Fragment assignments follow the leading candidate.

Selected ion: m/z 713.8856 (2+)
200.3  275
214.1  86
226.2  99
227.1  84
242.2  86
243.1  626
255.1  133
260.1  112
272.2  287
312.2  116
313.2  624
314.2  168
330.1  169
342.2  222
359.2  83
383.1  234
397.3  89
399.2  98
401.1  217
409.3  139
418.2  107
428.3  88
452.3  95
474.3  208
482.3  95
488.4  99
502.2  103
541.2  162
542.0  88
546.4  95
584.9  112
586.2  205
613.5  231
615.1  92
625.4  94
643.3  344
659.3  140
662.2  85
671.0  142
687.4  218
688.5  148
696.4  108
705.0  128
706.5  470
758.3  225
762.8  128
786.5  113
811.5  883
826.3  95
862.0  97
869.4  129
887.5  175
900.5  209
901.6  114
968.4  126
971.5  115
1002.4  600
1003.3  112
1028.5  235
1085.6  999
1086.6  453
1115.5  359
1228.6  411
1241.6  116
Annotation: 260.1 -> y2 +LK, 359.2 -> y3 +V, 474.3 -> y4 +D, 687.4 -> y6 +NV, 786.5 -> y7 +V, 900.5 -> y8 +N, 971.5 -> y9 +A, 1028.5 -> y10 +G, 1085.6 -> y11 +G, 1241.6 -> y13 +GV, 243.1 -> b3 +NAG, 342.2 -> b4 +V, 399.2 -> b5 +G, 242.2 -> y2-H2O, 226.2 -> b3-NH3, 428.3 -> a6, 705.0 -> precursor-H2O(2+), 901.6 -> y8 M+1, 1086.6 -> y11 M+1
Candidate: NAGVGGANVNVDVLK, 99%
Formula: C60H103N19O21 | Monoisotopic mass: 1425.7576 Da | Error: -0.7 ppm | Cleavages seen: 11 of 14 | Specificity: one end was not made by the enzyme | Order not fixed by the main ion series: N1-A2, N10-V11, L14-K15

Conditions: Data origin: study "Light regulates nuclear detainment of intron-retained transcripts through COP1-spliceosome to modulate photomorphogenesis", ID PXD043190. The analysed material came from Arabidopsis thaliana. The sample: genotype: DCS5 overexpression (YFP tag); treatment: immunoprecipitation bait DCS5 (YFP tag). Digestion protease: trypsin. Instrument: Orbitrap Fusion, HCD. Fragments were measured at unit resolution, so match them within 0.5 m/z.